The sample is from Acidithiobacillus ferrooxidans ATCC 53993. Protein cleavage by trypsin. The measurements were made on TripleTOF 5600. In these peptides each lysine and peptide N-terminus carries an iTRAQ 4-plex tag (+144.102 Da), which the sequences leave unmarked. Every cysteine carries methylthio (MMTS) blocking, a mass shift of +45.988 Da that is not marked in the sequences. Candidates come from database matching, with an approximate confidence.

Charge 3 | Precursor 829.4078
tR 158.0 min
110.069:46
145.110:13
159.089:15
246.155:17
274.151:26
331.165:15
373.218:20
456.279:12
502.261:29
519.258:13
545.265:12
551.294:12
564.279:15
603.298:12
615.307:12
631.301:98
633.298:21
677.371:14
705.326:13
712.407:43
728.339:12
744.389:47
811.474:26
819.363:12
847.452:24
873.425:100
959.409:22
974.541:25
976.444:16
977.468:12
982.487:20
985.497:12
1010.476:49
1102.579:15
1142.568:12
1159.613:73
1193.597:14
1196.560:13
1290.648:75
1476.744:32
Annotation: b6 (873.425); b4 (631.301); y12 (1290.648); y11 (1159.613); b7 (1010.476); b5 (744.389); imm(H) (110.069); y7 (712.407); y13 (1476.744); b3 (502.261); b1 (274.151); y8 (811.474); y9 (974.541); b2 (373.218); a7 (982.487); a1 (246.155); imm(W) (159.089); y10 (1102.579); cleaved tag (145.110); b8 (1196.560); y11-NH3 (1142.568)
Rank 1: EVEEIEHWMGQYVGQAIARP
How sure: near certain
Theoretical neutral mass: 2485.2182 Da
Mass error: -6.7 ppm
Share of listed intensity explained: 74%
Cleavages seen: 13 of 19
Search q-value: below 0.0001
Neutral mass: 2485.202 Da